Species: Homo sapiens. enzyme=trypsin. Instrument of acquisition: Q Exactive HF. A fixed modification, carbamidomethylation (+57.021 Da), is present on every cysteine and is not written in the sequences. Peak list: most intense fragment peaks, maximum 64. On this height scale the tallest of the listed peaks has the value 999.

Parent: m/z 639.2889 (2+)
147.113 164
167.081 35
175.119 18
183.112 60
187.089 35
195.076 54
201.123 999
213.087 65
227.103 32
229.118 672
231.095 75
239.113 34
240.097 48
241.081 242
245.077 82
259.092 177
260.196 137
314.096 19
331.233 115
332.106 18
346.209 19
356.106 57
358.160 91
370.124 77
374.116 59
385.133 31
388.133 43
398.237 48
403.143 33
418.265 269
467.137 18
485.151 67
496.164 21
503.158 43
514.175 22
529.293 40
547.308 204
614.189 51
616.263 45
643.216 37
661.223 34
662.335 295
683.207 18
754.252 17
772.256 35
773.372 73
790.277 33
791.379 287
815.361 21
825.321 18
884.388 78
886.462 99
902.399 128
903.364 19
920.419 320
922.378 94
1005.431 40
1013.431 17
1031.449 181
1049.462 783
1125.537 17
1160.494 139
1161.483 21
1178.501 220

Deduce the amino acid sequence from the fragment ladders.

For the precursor at m/z 639.2889 in charge state 2+, the neutral mass is 1276.563 Da.

Reading the y ions from the C-terminus, with water plus a proton (19.018) as the start:
y1 147.113: +128.095 = K
y2 260.196: +113.083 = L/I
y3 331.233: +71.037 = A
y4 418.265: +87.032 = S
y5 547.308: +129.043 = E
y6 662.335: +115.027 = D
y7 791.379: +129.044 = E
y8 920.419: +129.040 = E
y9 1049.462: +129.043 = E
y10 1178.501: +129.039 = E
Last y ion to MH+: 99.07 = V

b series, N-terminal end first, starting from the mass of a proton (1.007):
b2 229.118: +228.111 = a gap, perhaps D + L/I, or E + V, or M + P
b3 358.160: +129.042 = E

Match: VEEEEDESALK, calculated mass 1276.567 Da. The masses do not tell L from I, so that choice is not read from the ladders.

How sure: almost certain, 99%
Fragment assignments:
  147.113 y1
  201.123 a2
  229.118 b2
  231.095 internal-EE-CO
  241.081 internal-EE-H2O
  245.077 internal-ED
  259.092 internal-EE
  260.196 y2
  314.096 internal-DES-H2O
  331.233 y3
  332.106 internal-DES
  356.106 internal-EED-H2O
  358.160 b3
  370.124 internal-EEE-H2O
  374.116 internal-EED
  388.133 internal-EEE
  403.143 internal-DESA
  418.265 y4
  503.158 internal-EEED
  529.293 y5-H2O
  547.308 y5
  662.335 y6
  773.372 y7-H2O
  791.379 y7
  920.419 y8
  1031.449 y9-H2O
  1049.462 y9
  1160.494 y10-H2O
  1161.483 y10-NH3
  1178.501 y10